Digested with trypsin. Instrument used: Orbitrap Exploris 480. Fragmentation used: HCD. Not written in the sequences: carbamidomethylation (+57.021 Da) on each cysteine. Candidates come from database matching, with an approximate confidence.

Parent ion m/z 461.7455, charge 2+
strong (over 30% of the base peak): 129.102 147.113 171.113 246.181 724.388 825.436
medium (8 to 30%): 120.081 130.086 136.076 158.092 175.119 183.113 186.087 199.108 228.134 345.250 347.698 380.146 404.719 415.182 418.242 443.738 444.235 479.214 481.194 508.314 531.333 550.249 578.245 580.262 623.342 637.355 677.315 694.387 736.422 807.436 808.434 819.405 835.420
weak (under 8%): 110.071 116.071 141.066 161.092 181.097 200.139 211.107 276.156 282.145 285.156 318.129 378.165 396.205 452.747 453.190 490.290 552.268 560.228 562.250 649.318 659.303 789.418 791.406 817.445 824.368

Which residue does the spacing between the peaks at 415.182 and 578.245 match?
Subtraction gives 163.063, which matches the residue mass of tyrosine (Y) (163.063).

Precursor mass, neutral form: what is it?
Multiplying (m/z − 1.00728) by 2 gives a neutral mass of 921.476 Da.

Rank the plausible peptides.
PTTDYVVK
Estimated confidence: firm, 99%

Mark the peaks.
825.44 [y7], 724.39 [y6], 171.11 [a2], 147.11 [y1], 246.18 [y2], 129.10 [y1-H2O], 199.11 [b2], 136.08 [immonium Y], 130.09 [y1-NH3], 578.25 [b5], 380.15 [internal TDY], 415.18 [b4], 508.31 [y4], 479.21 [internal TDYV], 677.32 [b6], 481.19 [internal TTDY], 345.25 [y3], 623.34 [y5], 550.25 [a5], 649.32 [a6], 181.10 [b2-H2O], 318.13 [internal TTD], 378.17 [internal DYV], 282.15 [b3-H2O], 452.75 [prec-H2O^2], 659.30 [b6-H2O]

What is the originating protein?
Acryloyl-CoA reductase electron transfer subunit beta (acrA, A0A6N2VKM1, Bacteroides intestinalis), residues 196 to 203 (other genes whose proteins hold it: 4).

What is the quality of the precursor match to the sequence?
The error is -4.7 ppm, given a calculated m/z of 461.7477.

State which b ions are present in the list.
b2, b4, b5 and b6.